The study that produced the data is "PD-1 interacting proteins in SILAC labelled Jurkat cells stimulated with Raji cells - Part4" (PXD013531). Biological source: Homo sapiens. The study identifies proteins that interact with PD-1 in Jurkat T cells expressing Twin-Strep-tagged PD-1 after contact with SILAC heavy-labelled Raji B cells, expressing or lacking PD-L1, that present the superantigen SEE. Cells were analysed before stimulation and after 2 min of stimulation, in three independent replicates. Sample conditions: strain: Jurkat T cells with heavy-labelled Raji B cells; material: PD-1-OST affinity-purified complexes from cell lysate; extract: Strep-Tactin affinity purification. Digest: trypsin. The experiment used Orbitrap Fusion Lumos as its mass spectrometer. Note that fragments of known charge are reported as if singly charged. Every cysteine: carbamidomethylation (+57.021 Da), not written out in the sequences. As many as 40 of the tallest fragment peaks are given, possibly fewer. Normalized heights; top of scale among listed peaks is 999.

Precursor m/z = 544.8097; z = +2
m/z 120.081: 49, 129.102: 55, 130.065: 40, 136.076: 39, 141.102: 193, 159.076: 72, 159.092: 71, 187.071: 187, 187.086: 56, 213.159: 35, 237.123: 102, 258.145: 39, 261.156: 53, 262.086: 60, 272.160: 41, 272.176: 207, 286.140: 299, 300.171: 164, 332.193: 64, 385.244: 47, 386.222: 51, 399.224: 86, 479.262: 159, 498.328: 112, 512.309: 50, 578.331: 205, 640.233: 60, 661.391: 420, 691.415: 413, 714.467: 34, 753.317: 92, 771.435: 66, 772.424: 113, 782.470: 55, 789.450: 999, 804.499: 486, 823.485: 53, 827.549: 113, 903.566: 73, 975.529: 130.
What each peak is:
272.160,y2
385.244,y3
498.328,y4
661.391,y5
789.450,y6
975.529,y7
300.171,b2
771.435,y6-H2O
772.424,y6-NH3
386.222,y6-H2O²⁺
479.262,y7-H2O²⁺
272.176,a2
136.076,imm(Y)
159.092,imm(W)
Plausible peptides:
1) LWQYLLSR[Label:13C(6)15N(4)] (prob. 0.99)
Modified residues: a heavy SILAC label on R8; Molecular formula: C46[13C]6H79N9[15N]4O12; Calculated monoisotopic mass: 1087.6054 Da; Explained intensity: 46%; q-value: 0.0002; Protein's organism: Homo sapiens; Order taken from the database: S7-R8